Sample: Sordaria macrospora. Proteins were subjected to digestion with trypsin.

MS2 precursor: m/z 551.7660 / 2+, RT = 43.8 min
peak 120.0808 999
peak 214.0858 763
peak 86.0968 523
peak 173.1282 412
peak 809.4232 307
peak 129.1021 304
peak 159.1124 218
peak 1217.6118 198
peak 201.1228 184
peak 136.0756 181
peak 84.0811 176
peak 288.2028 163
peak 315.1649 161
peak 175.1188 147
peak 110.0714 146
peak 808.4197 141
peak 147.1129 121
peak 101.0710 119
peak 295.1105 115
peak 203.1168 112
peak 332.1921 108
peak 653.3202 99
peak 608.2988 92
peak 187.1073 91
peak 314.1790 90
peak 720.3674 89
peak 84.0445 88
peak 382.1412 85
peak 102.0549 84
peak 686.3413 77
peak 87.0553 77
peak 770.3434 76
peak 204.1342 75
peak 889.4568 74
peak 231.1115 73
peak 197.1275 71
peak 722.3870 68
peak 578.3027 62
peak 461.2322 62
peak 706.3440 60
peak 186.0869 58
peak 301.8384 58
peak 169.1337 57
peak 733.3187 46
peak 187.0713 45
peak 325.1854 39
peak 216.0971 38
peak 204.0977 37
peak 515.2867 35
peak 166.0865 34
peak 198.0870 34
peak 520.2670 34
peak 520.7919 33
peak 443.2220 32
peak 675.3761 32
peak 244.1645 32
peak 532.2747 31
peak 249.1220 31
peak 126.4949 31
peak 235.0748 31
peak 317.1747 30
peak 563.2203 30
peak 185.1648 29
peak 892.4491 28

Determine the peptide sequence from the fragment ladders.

The precursor's neutral mass is 1101.517 Da, given m/z 551.7660 and charge 2+.

y series, C-terminal end first, starting from the mass of water plus a proton (19.018):
y1 147.1129: +128.0951 = K
y2 204.1342: +57.0213 = G
y3 332.1921: +128.0579 = Q
y4 461.2322: +129.0401 = E
y5 608.2988: +147.0666 = F
y7 808.4197: +200.1209 = possibly L/I + S, or T + V
Between the last y ion and the whole peptide (MH+): 294.11 = possibly F + M(+15.99), or M + Y

b series (read from the N-terminus; start 1.007, a proton):
b2 295.1105: +294.1032 = possibly F + M(+15.99), or M + Y
b3 382.1412: +87.0307 = S

From b 382.1412, y 608.2988 and the neutral mass: 113.09 = L/I

Combined: {294.1032}SLFEQGK. These steps give only the mass of each gap. I and L are not distinguished.

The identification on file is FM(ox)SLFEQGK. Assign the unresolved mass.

Gap 294.1032 -> FM(ox) (294.104)
The whole peptide comes to 1101.516 Da, against 1101.517 measured.

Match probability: 99%
Assignments: E-H2O immonium at 84.0445; K-NH3 immonium at 84.0811; L/I immonium at 86.0968; Q immonium at 101.0710; E immonium at 102.0549; F immonium at 120.0808; y1-H2O at 129.1021; y1 at 147.1129; y2-NH3 at 187.1073; y2 at 204.1342; b2-CH4SO at 231.1115; b2 at 295.1105; y3-H2O at 314.1790; y3-NH3 at 315.1649; y3 at 332.1921; b3 at 382.1412; y4-H2O at 443.2220; y4 at 461.2322; y5 at 608.2988; y7 at 808.4197